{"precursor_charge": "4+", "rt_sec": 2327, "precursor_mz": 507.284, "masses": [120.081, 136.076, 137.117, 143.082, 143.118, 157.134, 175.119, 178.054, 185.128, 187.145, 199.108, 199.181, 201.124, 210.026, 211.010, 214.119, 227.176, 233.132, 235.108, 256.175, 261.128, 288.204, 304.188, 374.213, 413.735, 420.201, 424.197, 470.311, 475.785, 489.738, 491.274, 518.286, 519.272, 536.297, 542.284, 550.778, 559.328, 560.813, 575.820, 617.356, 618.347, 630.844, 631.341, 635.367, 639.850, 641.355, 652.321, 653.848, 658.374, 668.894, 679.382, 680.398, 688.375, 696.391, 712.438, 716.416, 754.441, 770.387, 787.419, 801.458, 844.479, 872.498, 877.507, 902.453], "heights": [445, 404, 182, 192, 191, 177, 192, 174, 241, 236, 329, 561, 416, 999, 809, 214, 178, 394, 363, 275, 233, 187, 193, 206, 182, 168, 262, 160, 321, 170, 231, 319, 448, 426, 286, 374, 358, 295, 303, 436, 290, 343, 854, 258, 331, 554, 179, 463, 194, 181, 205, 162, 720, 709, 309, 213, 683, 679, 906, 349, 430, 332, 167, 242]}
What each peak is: y_2 256.18 | y_4 470.31 | y_6 712.44 | y_10++ 575.82 | y_11++ 639.85 | y_12++ 696.39 | b_5 536.30 | b_6 635.37 | y_1-H2O 137.12 | y_2-NH3++ 120.08 | y_11-H2O++ 630.84 | y_11-NH3++ 631.34 | b_3-H2O 304.19 | b_4-NH3 420.20 | b_5-H2O 518.29 | b_5-NH3 519.27 | b_6-H2O 617.36
Likeliest peptide: QK[Label:13C(6)15N(2)]GDVVLQSDHVIETLTK[Label:13C(6)15N(2)]
Estimated confidence: 90%
Theoretical neutral mass: 2025.1077 Da | Matched intensity: 28% | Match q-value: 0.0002 | Neutral mass: 2025.107 Da

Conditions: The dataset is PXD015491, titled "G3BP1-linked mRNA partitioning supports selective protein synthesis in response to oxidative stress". The sample analysed here came from Homo sapiens. Experimental condition: strain: PC-3; material: cells; extract: streptavidin pull-down of APEX-biotinylated proteins; silac mix: light empty-vector APEX control and heavy APEX-G3BP1. Digestion of the proteins employed trypsin. Precursors were fragmented using HCD; instrument: Orbitrap Fusion Lumos.